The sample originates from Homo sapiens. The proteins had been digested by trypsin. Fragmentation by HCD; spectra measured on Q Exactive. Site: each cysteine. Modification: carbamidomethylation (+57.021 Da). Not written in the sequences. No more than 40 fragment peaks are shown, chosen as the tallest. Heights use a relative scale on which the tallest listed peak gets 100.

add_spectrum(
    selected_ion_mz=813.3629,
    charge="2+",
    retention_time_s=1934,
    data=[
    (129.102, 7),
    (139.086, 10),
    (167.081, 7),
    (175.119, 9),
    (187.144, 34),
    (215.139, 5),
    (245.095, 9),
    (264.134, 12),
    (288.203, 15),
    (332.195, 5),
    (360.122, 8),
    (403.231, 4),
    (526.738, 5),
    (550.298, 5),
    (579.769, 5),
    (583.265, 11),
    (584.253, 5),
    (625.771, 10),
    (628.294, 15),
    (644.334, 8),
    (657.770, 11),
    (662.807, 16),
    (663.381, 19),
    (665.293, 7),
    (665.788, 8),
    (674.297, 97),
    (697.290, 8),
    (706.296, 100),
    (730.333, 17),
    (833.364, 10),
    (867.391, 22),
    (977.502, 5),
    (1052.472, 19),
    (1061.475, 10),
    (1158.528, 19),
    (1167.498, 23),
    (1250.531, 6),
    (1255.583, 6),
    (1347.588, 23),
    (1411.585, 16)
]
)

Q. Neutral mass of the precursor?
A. First m/z − 1.00728, then × 2: 1624.711 Da.

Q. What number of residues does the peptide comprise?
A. 13 residues long.

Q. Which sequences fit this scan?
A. {"TIPM(+15.99)DGQHFCFTR": "99%"}

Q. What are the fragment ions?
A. 706.296 is y11++, 674.297 is y11-CH4SO++, 187.144 is a2, 1347.588 is y11-CH4SO, 1167.498 is y9, 867.391 is y6, 1052.472 is y8, 730.333 is y5, 1411.585 is y11, 657.770 is y10++, 583.265 is y4, 625.771 is y10-CH4SO++, 175.119 is y1, 245.095 is int PM(+15.99), 697.290 is y11-H2O++, 360.122 is int PM(+15.99)D, 1250.531 is y10-CH4SO, 584.253 is y9++, 526.738 is y8++, 215.139 is b2